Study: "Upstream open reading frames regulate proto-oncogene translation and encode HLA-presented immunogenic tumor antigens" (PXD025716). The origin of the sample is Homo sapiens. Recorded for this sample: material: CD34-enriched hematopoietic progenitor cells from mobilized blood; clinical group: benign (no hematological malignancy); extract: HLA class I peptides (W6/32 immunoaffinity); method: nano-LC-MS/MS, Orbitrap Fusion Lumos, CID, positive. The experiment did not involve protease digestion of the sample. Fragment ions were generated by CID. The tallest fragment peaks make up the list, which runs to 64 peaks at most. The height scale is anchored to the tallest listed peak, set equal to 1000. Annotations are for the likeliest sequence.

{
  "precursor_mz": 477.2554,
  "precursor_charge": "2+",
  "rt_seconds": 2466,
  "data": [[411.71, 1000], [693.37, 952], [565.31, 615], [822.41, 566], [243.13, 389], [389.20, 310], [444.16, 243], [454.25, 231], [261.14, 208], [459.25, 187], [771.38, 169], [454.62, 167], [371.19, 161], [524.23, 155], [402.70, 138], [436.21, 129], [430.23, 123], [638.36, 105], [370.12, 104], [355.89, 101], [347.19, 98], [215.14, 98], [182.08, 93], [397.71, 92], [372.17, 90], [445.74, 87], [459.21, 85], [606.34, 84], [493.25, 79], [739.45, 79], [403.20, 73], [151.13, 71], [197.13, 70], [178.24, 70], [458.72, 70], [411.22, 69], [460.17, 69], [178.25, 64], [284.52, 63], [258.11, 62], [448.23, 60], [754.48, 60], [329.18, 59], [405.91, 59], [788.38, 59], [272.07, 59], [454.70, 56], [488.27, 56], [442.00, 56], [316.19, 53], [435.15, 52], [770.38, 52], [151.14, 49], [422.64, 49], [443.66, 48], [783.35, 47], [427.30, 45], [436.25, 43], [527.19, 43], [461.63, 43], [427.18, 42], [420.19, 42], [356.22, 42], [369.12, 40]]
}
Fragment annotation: 411.71: b8^2+; 693.37: b7; 565.31: b6; 822.41: b8; 243.13: y2-18; 389.20: y3; 261.14: y2; 371.19: y3-18; 402.70: b8-18^2+; 347.19: b7^2+; 372.17: y3-17; 403.20: b8-17^2+; 258.11: internal QE; 448.23: b5-18; 488.27: y4
Peptide candidates: {"GHASLVQEL": "likely, 80%", "GHTAVVQEL": "unlikely, 20%"}
The evidence is split between these peptides.
Precursor neutral mass: 952.496 Da